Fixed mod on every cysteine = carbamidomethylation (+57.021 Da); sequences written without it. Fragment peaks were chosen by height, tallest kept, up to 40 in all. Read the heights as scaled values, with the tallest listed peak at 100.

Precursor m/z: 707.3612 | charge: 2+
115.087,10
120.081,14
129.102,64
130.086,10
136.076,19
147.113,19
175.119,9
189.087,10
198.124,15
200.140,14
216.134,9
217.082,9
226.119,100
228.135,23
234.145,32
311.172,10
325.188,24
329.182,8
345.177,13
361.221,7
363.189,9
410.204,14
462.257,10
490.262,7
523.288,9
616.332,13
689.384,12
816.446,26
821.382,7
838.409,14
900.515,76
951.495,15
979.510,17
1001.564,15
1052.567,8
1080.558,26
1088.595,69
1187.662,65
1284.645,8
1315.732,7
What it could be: unidentified

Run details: Species sampled: Borreliella burgdorferi. Sample details: run type: fraction series; strain: B31-5A4; extract: total proteome, high pH reversed-phase fractionation; fraction: fraction 5.